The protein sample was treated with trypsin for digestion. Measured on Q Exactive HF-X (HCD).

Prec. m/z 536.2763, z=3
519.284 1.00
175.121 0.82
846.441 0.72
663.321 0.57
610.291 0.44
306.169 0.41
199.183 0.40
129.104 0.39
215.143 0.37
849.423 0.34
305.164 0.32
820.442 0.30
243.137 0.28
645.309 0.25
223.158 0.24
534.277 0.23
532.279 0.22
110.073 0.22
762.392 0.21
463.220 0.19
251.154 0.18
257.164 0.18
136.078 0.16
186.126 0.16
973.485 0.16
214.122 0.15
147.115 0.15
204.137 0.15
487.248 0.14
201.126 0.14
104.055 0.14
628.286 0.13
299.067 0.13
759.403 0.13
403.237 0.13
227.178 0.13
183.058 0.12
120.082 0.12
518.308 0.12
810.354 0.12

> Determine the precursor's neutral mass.
Take the m/z, subtract 1.00728, multiply what remains by 3, and you get 1605.807 Da.

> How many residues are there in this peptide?
Its length is 14 residues.

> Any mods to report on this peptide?
No, there is none to report.

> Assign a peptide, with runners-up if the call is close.
KMEQQLSVMENAAK 0.99

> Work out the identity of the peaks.
M immonium at 104.055; y1-H2O+ at 129.104; y1+ at 147.115; y2-NH3+ at 201.126; y4+ at 403.237; y5+ at 532.279; b5-NH3+ at 628.286; b5+ at 645.309; y6+ at 663.321; y7+ at 762.392; y8+ at 849.423

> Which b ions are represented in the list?
b5.